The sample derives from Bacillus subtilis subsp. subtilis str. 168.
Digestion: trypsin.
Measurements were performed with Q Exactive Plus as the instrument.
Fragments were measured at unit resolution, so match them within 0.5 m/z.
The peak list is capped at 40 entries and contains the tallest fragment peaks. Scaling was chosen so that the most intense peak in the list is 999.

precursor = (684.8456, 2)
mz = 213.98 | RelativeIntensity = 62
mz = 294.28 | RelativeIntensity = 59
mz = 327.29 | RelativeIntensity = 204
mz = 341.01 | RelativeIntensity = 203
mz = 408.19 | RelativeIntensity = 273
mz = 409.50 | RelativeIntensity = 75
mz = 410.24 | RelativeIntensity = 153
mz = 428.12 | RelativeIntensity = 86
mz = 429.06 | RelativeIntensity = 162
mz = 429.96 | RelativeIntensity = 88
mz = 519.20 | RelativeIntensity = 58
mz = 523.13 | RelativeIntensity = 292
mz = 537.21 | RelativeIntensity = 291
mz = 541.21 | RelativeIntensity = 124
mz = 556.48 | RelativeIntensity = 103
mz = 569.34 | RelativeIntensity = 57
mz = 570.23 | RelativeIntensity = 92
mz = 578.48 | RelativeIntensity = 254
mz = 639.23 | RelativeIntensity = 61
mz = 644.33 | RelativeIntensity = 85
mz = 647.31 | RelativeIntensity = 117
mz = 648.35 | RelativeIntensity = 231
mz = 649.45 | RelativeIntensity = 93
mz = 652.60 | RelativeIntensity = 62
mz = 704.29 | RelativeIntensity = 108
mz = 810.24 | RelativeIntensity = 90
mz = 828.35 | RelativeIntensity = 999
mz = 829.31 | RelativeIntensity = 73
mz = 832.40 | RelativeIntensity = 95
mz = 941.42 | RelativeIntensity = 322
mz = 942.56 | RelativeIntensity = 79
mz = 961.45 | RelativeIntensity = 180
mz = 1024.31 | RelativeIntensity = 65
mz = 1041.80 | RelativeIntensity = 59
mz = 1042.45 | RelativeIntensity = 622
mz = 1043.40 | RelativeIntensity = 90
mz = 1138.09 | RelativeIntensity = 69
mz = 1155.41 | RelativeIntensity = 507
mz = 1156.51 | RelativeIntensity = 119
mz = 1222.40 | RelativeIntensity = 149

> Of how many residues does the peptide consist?
It has 11 residues.

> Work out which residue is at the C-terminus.
Lysine (K).

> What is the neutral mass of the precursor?
In daltons, 1367.677, from (m/z − 1.00728) × 2.

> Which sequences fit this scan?
NVITLYQENM(+15.99)K (firm, 99%)

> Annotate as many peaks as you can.
y2: 294.28
y3: 408.19
y4: 537.21
y6: 828.35
y7: 941.42
y8: 1042.45
y9: 1155.41
y9(2+): 578.48
b2: 213.98
b3: 327.29
b4: 428.12
b5: 541.21
b6: 704.29
b7: 832.40
b8: 961.45
b10: 1222.40
y4-H2O: 519.20
y5-H2O: 647.31
y6-H2O: 810.24
y8-H2O: 1024.31
y9-H2O(2+): 569.34
b4-H2O: 410.24
y6+i: 829.31
y7+i: 942.56
y8+i: 1043.40
y9+i: 1156.51

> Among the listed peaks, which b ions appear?
b2, b3, b4, b5, b6, b7, b8 and b10.

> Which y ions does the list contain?
y2, y3, y4, y6, y7, y8 and y9.

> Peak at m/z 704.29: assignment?
That's b6 at m/z 704.29, in other words the first 6 residues (NVITLY), charge 1+.

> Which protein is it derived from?
DNA integrity scanning protein DisA (disA, P37573), residues 133 to 143.